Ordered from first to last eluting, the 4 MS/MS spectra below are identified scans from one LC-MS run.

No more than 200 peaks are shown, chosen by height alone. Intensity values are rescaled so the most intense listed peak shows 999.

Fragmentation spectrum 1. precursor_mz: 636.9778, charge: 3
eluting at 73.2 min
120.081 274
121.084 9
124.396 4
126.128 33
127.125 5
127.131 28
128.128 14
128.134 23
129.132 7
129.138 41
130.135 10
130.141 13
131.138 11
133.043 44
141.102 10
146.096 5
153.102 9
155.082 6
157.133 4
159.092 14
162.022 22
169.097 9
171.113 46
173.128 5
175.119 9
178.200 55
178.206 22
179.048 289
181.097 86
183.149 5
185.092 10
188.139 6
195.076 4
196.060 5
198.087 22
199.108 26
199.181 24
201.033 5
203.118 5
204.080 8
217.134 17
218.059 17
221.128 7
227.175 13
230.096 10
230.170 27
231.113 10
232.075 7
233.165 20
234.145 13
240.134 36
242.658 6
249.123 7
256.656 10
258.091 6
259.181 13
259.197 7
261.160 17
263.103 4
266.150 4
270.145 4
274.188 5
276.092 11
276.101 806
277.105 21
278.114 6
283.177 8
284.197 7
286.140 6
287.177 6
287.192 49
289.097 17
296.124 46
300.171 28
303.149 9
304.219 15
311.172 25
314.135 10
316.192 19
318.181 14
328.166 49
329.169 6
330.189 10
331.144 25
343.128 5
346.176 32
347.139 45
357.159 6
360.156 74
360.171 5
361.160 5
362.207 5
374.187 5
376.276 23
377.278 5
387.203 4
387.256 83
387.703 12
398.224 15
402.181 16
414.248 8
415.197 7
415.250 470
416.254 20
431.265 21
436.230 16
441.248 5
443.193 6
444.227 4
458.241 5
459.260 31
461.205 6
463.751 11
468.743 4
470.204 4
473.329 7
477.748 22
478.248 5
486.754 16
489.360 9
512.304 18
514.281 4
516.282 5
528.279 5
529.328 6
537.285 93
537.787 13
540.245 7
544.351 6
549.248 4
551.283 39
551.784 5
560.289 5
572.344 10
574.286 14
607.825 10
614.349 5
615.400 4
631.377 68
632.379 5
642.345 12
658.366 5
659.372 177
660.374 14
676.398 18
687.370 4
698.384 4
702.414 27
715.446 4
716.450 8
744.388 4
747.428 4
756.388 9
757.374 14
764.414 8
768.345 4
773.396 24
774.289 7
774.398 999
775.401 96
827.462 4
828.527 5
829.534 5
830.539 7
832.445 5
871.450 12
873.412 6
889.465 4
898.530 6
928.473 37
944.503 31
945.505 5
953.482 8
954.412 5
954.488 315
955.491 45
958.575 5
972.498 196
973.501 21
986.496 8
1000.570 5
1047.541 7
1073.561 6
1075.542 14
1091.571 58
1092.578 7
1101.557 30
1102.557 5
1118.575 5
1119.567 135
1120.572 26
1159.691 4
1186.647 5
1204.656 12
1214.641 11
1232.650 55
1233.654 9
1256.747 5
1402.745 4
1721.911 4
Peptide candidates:
* (tmt)-GQPFDPTFLIGC(cam)APC(cam) | confident, 99%
Annotated peaks:
- 120.08: immonium F
- 121.08: immonium F M+1
- 126.13: reporter ion
- 127.13: reporter ion
- 127.13: reporter ion
- 128.13: reporter ion
- 128.13: reporter ion
- 129.13: reporter ion
- 129.14: reporter ion
- 130.14: reporter ion
- 130.14: reporter ion
- 131.14: reporter ion
- 133.04: immonium C(cam)
- 141.10: internal AP-CO
- 169.10: internal AP
- 171.11: internal IG
- 179.05: y(1)
- 181.10: internal PT-H2O
- 199.11: internal PT
- 199.18: internal LI-CO
- 204.08: internal C(cam)A-CO
- 218.06: internal GC(cam)
- 221.13: internal TF-CO
- 227.18: internal LI
- 230.17: tag ion
- 231.11: internal TF-H2O
- 232.08: internal C(cam)A
- 233.17: internal FL-CO
- 249.12: internal TF
- 258.09: y(2)-H2O
- 259.20: a(1)
- 261.16: internal FL
- 263.10: internal FD
- 276.10: y(2)
- 277.11: y(2) M+1
- 284.20: internal LIG
- 287.19: b(1)
- 289.10: internal GC(cam)A
- 296.12: internal DPT-H2O
- 314.14: internal DPT
- 328.17: internal PTF-H2O
- 329.17: internal PTF-H2O M+1
- 331.14: internal IGC(cam)
- 346.18: internal PTF
- 347.14: y(3)
- 360.16: internal PFD
- 361.16: internal PFD M+1
- 362.21: internal TFL
- 387.26: a(2)
- 398.22: b(2)-NH3
- 402.18: internal IGC(cam)A
- 415.25: b(2)
- 416.25: b(2) M+1
- 431.27: internal FLIG
- 444.23: internal LIGC(cam)
- 459.26: internal PTFL
- 461.21: internal FDPT
- 512.30: b(3)
- 572.34: internal PTFLI
- 631.38: a(4)
- 632.38: a(4) M+1
- 642.35: b(4)-NH3
- 659.37: b(4)
- 660.37: b(4) M+1
- 756.39: b(5)-H2O
- 757.37: b(5)-NH3
- 774.40: b(5)
- 775.40: b(5) M+1
- 871.45: b(6)
- 944.50: a(7)
- 945.51: a(7) M+1
- 954.49: b(7)-H2O
- 955.49: b(7)-H2O M+1
- 972.50: b(7)
- 973.50: b(7) M+1
- 1091.57: a(8)
- 1092.58: a(8) M+1
- 1101.56: b(8)-H2O
- 1102.56: b(8)-H2O M+1
- 1119.57: b(8)
- 1120.57: b(8) M+1
- 1204.66: a(9)
- 1214.64: b(9)-H2O
- 1232.65: b(9)
- 1233.65: b(9) M+1
- 1402.75: b(11)

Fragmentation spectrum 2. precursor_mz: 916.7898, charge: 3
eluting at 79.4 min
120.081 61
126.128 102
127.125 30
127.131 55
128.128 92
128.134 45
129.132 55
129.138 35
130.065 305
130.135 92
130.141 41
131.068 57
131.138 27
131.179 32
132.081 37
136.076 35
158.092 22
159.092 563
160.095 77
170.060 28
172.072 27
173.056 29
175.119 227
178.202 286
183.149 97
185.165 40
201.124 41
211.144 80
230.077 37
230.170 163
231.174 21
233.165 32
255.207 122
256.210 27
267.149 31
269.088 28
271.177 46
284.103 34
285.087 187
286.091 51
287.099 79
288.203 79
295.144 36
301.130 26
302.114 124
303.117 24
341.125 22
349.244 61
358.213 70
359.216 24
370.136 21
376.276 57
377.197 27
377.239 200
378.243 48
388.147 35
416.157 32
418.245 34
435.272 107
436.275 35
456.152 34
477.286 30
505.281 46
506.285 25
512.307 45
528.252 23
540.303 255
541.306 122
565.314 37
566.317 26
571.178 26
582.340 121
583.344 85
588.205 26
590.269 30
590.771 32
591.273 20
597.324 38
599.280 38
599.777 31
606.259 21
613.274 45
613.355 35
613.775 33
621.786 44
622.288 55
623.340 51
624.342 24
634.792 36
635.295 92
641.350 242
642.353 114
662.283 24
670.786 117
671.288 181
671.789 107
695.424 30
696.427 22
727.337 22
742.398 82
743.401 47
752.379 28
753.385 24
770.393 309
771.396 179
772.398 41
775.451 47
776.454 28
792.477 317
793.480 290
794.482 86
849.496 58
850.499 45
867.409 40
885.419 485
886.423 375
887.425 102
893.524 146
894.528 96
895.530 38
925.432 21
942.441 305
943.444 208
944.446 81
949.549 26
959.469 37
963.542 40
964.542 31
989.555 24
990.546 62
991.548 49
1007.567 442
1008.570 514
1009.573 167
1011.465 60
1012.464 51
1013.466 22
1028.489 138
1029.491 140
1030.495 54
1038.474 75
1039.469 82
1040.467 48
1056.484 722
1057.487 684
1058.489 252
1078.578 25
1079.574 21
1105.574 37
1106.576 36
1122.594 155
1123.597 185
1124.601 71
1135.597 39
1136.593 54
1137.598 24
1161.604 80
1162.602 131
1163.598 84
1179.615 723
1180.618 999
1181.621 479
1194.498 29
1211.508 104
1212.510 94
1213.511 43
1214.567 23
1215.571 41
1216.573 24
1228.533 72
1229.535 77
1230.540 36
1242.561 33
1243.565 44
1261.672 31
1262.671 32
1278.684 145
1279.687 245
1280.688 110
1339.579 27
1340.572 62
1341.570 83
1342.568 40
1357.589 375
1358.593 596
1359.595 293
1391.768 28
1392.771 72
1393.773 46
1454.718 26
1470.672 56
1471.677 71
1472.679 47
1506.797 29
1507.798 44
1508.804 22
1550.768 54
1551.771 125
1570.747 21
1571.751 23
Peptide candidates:
* (tmt)-FYTEDGNWDLVGN(deam)NTPIFFIR | confident, 98%
Annotated peaks:
- 120.08: immonium F
- 126.13: reporter ion
- 127.13: reporter ion
- 127.13: reporter ion
- 128.13: reporter ion
- 128.13: reporter ion
- 129.13: reporter ion
- 129.14: reporter ion
- 130.14: reporter ion
- 130.14: reporter ion
- 131.14: reporter ion
- 136.08: immonium Y
- 158.09: y(1)-NH3
- 159.09: immonium W
- 160.10: immonium W M+1
- 172.07: internal GN
- 173.06: internal DG
- 175.12: y(1)
- 183.15: internal PI-CO
- 211.14: internal PI
- 230.08: internal N(deam)N
- 230.17: tag ion
- 231.17: tag ion M+1
- 267.15: internal FF-CO
- 271.18: y(2)-NH3
- 287.10: internal DGN
- 288.20: y(2)
- 295.14: internal FF
- 301.13: internal NW
- 302.11: internal WD
- 303.12: internal WD M+1
- 349.24: a(1)
- 358.21: internal PIF
- 359.22: internal PIF M+1
- 377.24: b(1)
- 378.24: b(1) M+1
- 388.15: internal GN(deam)NT
- 416.16: internal NWD
- 418.25: y(3)-NH3
- 435.27: y(3)
- 436.28: y(3) M+1
- 505.28: internal PIFF
- 506.29: internal PIFF M+1
- 512.31: a(2)
- 540.30: b(2)
- 541.31: b(2) M+1
- 565.31: y(4)-NH3
- 566.32: y(4)-NH3 M+1
- 582.34: y(4)
- 583.34: y(4) M+1
- 613.36: a(3)
- 623.34: b(3)-H2O
- 624.34: b(3)-H2O M+1
- 641.35: b(3)
- 642.35: b(3) M+1
- 695.42: y(5)
- 696.43: y(5) M+1
- 742.40: a(4)
- 743.40: a(4) M+1
- 752.38: b(4)-H2O
- 753.39: b(4)-H2O M+1
- 770.39: b(4)
- 771.40: b(4) M+1
- 772.40: b(4) M+2
- 775.45: y(6)-NH3
- 776.45: y(6)-NH3 M+1
- 792.48: y(6)
- 793.48: y(6) M+1
- 794.48: y(6) M+2
- 867.41: b(5)-H2O
- 885.42: b(5)
- 886.42: b(5) M+1
- 887.43: b(5) M+2
- 893.52: y(7)
- 894.53: y(7) M+1
- 895.53: y(7) M+2
- 942.44: b(6)
- 943.44: b(6) M+1
- 944.45: b(6) M+2
- 989.56: y(8)-H2O
- 990.55: y(8)-NH3
- 991.55: y(8)-NH3 M+1
- 1007.57: y(8)
- 1008.57: y(8) M+1
- 1009.57: y(8) M+2
- 1028.49: a(7)
- 1029.49: a(7) M+1
- 1030.50: a(7) M+2
- 1038.47: b(7)-H2O
- 1039.47: b(7)-H2O M+1
- 1040.47: b(7)-H2O M+2
- 1056.48: b(7)
- 1057.49: b(7) M+1
- 1058.49: b(7) M+2
- 1105.57: y(9)-NH3
- 1106.58: y(9)-NH3 M+1
- 1122.59: y(9)
- 1123.60: y(9) M+1
- 1124.60: y(9) M+2
- 1161.60: y(10)-H2O
- 1179.62: y(10)
- 1180.62: y(10) M+1
- 1181.62: y(10) M+2
- 1214.57: a(8)
- 1242.56: b(8)
- 1243.57: b(8) M+1
- 1278.68: y(11)
- 1339.58: b(9)-H2O
- 1340.57: b(9)-NH3
- 1341.57: b(9)-NH3 M+1
- 1342.57: b(9)-NH3 M+2
- 1357.59: b(9)
- 1358.59: b(9) M+1
- 1359.60: b(9) M+2
- 1391.77: y(12)
- 1470.67: b(10)
- 1471.68: b(10) M+1
- 1472.68: b(10) M+2
- 1506.80: y(13)
- 1507.80: y(13) M+1
- 1508.80: y(13) M+2

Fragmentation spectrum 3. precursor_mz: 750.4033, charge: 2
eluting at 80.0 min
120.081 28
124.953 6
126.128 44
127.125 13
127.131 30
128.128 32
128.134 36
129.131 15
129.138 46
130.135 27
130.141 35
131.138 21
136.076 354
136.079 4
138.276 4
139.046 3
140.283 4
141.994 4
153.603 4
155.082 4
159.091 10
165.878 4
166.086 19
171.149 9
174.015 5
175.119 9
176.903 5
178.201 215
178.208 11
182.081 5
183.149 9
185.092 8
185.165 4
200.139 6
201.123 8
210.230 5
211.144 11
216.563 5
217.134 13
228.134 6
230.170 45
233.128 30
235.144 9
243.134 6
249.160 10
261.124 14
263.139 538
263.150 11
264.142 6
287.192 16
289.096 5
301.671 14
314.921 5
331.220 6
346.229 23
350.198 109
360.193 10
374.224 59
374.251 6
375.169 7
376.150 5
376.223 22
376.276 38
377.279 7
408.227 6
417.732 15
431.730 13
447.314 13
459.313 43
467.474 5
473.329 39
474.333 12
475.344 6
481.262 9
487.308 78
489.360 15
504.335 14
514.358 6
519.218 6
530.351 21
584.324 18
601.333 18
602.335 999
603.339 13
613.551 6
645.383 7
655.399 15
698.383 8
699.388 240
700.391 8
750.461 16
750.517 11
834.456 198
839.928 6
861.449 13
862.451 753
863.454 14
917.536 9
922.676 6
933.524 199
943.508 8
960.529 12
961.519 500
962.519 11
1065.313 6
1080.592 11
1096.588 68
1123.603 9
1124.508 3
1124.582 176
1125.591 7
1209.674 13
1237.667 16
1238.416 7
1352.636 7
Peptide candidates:
* (tmt)-GSIDPYVYLPF | confident, 99%
Annotated peaks:
- 120.08: immonium F
- 126.13: reporter ion
- 127.13: reporter ion
- 127.13: reporter ion
- 128.13: reporter ion
- 128.13: reporter ion
- 129.13: reporter ion
- 129.14: reporter ion
- 130.14: reporter ion
- 130.14: reporter ion
- 131.14: reporter ion
- 136.08: immonium Y
- 166.09: y(1)
- 183.15: internal LP-CO
- 201.12: internal SI
- 211.14: internal LP
- 230.17: tag ion
- 233.13: internal PY-CO
- 261.12: internal PY
- 263.14: y(2)
- 264.14: y(2) M+1
- 287.19: b(1)
- 346.23: a(2)
- 360.19: internal PYV
- 374.22: b(2)
- 376.15: internal DPY
- 376.22: y(3)
- 459.31: a(3)
- 487.31: b(3)
- 584.32: b(4)-H2O
- 602.34: b(4)
- 603.34: b(4) M+1
- 699.39: b(5)
- 700.39: b(5) M+1
- 834.46: a(6)
- 862.45: b(6)
- 863.45: b(6) M+1
- 933.52: a(7)
- 943.51: b(7)-H2O
- 961.52: b(7)
- 962.52: b(7) M+1
- 1096.59: a(8)
- 1124.58: b(8)
- 1125.59: b(8) M+1
- 1209.67: a(9)
- 1237.67: b(9)

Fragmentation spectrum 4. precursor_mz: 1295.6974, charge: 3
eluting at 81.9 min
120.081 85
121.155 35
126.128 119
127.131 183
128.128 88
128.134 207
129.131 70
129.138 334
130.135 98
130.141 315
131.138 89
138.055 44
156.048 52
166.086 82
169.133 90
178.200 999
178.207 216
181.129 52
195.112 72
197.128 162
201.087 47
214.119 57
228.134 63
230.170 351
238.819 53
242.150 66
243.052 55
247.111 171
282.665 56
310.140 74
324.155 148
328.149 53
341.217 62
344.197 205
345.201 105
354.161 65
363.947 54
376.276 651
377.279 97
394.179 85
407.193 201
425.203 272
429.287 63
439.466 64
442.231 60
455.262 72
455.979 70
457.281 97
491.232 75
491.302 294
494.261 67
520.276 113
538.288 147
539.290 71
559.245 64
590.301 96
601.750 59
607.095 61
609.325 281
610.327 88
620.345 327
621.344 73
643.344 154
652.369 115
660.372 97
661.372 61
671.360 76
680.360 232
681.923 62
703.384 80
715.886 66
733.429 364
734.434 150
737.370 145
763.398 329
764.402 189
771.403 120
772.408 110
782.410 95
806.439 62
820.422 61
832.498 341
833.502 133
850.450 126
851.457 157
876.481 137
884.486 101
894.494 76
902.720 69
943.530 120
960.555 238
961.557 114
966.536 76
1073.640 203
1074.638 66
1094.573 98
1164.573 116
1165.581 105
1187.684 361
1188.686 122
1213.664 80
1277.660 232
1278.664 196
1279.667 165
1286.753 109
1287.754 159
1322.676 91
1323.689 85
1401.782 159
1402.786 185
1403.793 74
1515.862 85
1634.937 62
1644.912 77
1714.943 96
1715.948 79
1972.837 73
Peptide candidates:
* VM(ox)FPVFLGEQIPPETLAATLAELDVNLQVLEDK(tmt) | confident, 99%
Annotated peaks:
- 120.08: immonium F
- 126.13: reporter ion
- 127.13: reporter ion
- 128.13: reporter ion
- 128.13: reporter ion
- 129.13: reporter ion
- 129.14: reporter ion
- 130.14: reporter ion
- 130.14: reporter ion
- 131.14: reporter ion
- 230.17: tag ion
- 247.11: b(2)
- 310.14: internal PET-H2O
- 324.16: internal PPE
- 328.15: internal PET
- 341.22: internal LQV
- 344.20: internal FPV
- 345.20: internal FPV M+1
- 376.28: y(1)
- 377.28: y(1) M+1
- 394.18: b(3)
- 425.20: internal PPET
- 442.23: internal LDVN
- 455.26: internal VNLQ
- 457.28: internal PVFL
- 491.23: b(4)
- 491.30: y(2)
- 538.29: internal PPETL
- 539.29: internal PPETL M+1
- 590.30: b(5)
- 609.33: internal PPETLA
- 610.33: internal PPETLA M+1
- 620.35: y(3)
- 621.34: y(3) M+1
- 643.34: internal PVFLGE
- 733.43: y(4)
- 734.43: y(4) M+1
- 737.37: b(6)
- 832.50: y(5)
- 833.50: y(5) M+1
- 850.45: b(7)
- 943.53: y(6)-NH3
- 960.56: y(6)
- 961.56: y(6) M+1
- 1073.64: y(7)
- 1074.64: y(7) M+1
- 1164.57: b(10)
- 1165.58: b(10) M+1
- 1187.68: y(8)
- 1188.69: y(8) M+1
- 1213.66: y(31)+++
- 1277.66: b(11)
- 1278.66: b(11) M+1
- 1279.67: b(11) M+2
- 1286.75: y(9)
- 1287.75: y(9) M+1
- 1401.78: y(10)
- 1402.79: y(10) M+1
- 1403.79: y(10) M+2
- 1714.94: y(13)
- 1715.95: y(13) M+1

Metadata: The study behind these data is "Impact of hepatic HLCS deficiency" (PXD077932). Biological source: Mus musculus. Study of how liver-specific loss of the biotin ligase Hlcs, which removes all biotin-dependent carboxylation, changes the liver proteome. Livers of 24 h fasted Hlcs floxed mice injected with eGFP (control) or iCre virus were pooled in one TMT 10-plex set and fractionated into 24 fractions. Recorded for this sample: run type: fraction series; material: liver; genotype: Hlcs floxed; time: 24 h fasted; tmt mix: eGFP-injected control and iCre-injected Hlcs liver knockout; fraction: 7. The sample was digested using trypsin. MS/MS on Orbitrap Fusion Lumos, fragmentation by HCD.